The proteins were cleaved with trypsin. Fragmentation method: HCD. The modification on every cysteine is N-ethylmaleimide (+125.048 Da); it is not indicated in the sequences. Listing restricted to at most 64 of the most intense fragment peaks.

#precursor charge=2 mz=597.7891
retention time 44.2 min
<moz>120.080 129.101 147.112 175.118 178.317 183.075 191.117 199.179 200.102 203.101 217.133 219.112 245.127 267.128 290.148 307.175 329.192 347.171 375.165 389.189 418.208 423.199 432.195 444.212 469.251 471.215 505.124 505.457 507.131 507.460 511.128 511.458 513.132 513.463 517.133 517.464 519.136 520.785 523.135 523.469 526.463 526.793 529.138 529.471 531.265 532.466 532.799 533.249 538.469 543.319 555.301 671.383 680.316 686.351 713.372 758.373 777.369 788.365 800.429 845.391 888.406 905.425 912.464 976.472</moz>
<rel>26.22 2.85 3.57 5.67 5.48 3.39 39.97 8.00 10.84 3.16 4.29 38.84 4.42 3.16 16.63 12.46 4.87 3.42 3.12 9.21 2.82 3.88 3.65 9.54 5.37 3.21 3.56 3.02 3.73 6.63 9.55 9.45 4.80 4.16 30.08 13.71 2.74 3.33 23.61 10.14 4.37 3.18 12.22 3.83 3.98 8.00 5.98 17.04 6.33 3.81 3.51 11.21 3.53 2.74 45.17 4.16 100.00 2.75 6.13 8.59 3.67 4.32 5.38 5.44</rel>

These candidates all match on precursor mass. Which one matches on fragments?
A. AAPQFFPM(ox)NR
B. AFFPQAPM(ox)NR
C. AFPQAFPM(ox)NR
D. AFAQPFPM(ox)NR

Answer: D
b and y ions matched: 3 for A, 4 for B, 5 for C and 10 for D.

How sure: 99%
Marked peaks: 120.080 = imm F; 175.118 = y1; 191.117 = a2; 200.102 = int AQ; 217.133 = int PF-CO; 219.112 = b2; 245.127 = int PF; 290.148 = b3; 347.171 = int FAQ; 389.189 = y6(2+); 418.208 = b4; 469.251 = y4-CH4SO; 533.249 = y4; 680.316 = y5; 713.372 = y6-CH4SO; 777.369 = y6; 888.406 = b8-H2O; 905.425 = y7; 912.464 = y8-CH4SO; 976.472 = y8